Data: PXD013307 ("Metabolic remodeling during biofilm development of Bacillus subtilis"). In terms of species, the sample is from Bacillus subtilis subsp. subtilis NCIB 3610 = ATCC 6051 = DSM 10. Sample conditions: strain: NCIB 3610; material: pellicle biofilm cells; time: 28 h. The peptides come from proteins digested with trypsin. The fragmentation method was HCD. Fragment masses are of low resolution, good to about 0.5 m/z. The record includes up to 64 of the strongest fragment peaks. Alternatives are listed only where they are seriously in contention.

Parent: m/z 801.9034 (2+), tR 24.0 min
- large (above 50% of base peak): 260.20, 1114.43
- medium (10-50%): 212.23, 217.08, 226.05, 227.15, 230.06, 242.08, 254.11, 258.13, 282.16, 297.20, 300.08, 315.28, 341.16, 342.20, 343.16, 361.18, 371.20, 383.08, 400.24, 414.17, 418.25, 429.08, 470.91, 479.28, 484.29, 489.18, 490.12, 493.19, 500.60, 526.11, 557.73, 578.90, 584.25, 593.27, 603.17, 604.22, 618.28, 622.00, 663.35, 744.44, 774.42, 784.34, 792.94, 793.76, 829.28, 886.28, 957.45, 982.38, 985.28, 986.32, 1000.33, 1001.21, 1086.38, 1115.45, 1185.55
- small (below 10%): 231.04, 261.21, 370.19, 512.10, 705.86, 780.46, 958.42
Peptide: DTTERPEGVEAGTLK, 0.99
Mods: none
Bonds covered: 11 of 14
Organism: Bacillus subtilis
Precursor neutral mass: 1601.792 Da
Residues whose order the peaks leave open: T3-E4, P6-E7, L14-K15
Fragment annotation:
217.08  b(2)
242.08  y(2)-18
260.20  y(2)
300.08  b(3)-18
343.16  y(3)-18
361.18  y(3)
400.24  y(4)-18
418.25  y(4)
429.08  b(4)-18
489.18  y(5)
490.12  y(5) 13C
557.73  b(10)^2
578.90  y(11)^2
603.17  b(5)
604.22  b(5) 13C
618.28  y(6)
744.44  y(14)^2
774.42  y(8)
792.94  parent-18^2
829.28  b(7)
886.28  b(8)
985.28  b(9)
986.32  b(9) 13C
1000.33  y(10)
1001.21  y(10) 13C
1114.43  b(10)
1115.45  b(10) 13C
1185.55  b(11)